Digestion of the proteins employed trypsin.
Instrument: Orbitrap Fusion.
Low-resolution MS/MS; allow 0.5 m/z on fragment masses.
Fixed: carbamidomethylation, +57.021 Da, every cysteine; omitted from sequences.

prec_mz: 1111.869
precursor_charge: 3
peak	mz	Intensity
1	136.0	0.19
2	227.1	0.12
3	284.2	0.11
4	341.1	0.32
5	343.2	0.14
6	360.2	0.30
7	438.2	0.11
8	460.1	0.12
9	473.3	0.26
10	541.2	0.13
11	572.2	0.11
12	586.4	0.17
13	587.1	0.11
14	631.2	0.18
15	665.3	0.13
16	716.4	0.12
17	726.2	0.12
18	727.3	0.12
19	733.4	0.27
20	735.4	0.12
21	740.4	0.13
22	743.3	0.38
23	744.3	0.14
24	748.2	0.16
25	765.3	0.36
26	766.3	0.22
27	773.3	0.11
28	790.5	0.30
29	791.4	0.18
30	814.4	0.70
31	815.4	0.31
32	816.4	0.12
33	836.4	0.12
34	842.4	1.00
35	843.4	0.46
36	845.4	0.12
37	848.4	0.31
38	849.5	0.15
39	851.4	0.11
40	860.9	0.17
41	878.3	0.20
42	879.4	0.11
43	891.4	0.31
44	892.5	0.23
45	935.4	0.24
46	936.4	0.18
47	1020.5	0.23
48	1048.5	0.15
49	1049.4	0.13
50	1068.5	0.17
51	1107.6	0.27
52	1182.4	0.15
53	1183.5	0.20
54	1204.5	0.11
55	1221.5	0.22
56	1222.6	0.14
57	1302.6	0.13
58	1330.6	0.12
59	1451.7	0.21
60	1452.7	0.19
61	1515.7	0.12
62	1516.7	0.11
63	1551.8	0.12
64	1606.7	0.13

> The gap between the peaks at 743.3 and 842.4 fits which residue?
The gap is 99.1, which matches valine (V), residue mass 99.1.

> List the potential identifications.
#1 DREVENVPENFYNIVFM[Oxidation]NSETGFILGQR | 99%

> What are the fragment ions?
360.2,y3+
473.3,y4+
586.4,y5+
733.4,y6+
790.5,y7+
891.4,y8+
1020.5,y9+
1107.6,y10+
1221.5,y11+
1515.7,y13+
743.3,b6+
842.4,b7+
1068.5,b9+
1182.4,b10+
665.3,b11++
1606.7,b13+
860.9,b14++
343.2,y3-NH3+
716.4,y6-NH3+
1204.5,y11-NH3+
726.2,b6-NH3+
851.4,b14-H2O++
814.4,a7+
136.0,immonium Y
744.3,b6+ isotope
791.4,y7+ isotope
843.4,b7+ isotope
1222.6,y11+ isotope
1516.7,y13+ isotope